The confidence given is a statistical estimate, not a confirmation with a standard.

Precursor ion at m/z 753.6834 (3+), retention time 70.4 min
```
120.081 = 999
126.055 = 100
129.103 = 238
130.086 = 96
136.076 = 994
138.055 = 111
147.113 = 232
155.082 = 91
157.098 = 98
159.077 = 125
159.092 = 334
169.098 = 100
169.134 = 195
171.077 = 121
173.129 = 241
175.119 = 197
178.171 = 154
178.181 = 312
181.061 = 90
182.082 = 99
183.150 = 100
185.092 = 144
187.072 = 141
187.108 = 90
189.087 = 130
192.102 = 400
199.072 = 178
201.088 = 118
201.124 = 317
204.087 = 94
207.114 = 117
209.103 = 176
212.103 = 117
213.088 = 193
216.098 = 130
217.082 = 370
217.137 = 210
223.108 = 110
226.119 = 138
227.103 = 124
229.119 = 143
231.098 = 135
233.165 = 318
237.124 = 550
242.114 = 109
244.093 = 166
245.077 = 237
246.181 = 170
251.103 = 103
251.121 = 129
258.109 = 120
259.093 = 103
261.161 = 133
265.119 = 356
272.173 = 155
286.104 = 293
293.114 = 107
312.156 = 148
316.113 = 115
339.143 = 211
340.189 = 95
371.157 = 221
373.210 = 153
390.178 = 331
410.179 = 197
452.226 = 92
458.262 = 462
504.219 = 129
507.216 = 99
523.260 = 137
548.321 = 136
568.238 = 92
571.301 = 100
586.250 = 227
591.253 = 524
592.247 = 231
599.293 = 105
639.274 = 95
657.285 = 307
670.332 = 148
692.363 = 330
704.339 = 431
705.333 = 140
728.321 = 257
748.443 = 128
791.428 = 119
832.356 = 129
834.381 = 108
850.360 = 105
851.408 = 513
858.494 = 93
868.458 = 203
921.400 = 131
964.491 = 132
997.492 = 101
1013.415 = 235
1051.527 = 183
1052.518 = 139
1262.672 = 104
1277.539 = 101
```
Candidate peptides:
  YTPSGQ[+0.9840]SGAAASESLFISNHAY [80%]
Peak assignments: {"y1": 182.082, "y3": 390.178, "y4": 504.219, "y5": 591.253, "y6": 704.339, "y7": 851.408, "y8": 964.491, "y9": 1051.527, "y13++": 705.333, "b2": 265.119, "b9": 850.360, "b10": 921.400, "y7-NH3": 834.381, "b9-H2O": 832.356, "b14-H2O": 1277.539, "a2": 237.124, "internal SGA": 216.098, "internal PSG": 242.114, "internal SNH": 339.143, "internal PSGQ[+0.9840]": 371.157, "internal SNHA": 410.179, "internal ISNH": 452.226, "imm(F)": 120.081, "imm(Y)": 136.076}

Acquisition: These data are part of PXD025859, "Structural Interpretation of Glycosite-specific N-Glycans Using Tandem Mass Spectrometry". Conditions of this sample: organism: Mus musculus; material: brain; treatment: sialidase. Protease: trypsin. Mass spectrometer: Orbitrap Fusion Lumos. Fragmentation method: HCD.